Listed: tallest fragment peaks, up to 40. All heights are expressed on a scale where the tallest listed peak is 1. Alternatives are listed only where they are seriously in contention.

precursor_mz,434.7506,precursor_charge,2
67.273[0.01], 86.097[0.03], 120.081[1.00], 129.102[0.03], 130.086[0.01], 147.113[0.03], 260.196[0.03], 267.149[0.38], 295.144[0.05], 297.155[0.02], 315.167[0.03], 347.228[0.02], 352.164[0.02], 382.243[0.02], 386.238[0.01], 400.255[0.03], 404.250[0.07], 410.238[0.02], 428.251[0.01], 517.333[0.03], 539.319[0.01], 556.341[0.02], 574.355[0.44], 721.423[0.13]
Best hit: FFGLGSLK
Confidence: 0.99
Chemical formula: C43H65N9O10
Precursor error: +1.4 ppm
Cleavages seen: 7 of 7
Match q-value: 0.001
Organism: Nezara viridula
Observed mass: 867.487 Da
Termini: one end was not made by the enzyme
Order not fixed by the main ion series: none
Fragment ions:
ion	m/z
imm L/I	86.10
imm F	120.08
y1-H2O	129.10
y1-NH3	130.09
y1	147.11
y2	260.20
a2	267.15
b2	295.14
GLGS internal	315.17
y3	347.23
b3	352.16
y4-H2O	386.24
y4	404.25
y5	517.33
y6-H2O	556.34
y6	574.36
y7	721.42

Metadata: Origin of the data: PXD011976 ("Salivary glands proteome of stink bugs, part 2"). Sample source (organism): Nezara viridula. Sample details: material: salivary glands; sex and stage: mature female; extract: soluble protein extract, trypsin digest. Digestion protease: trypsin. Note that the instrument was Q Exactive Plus.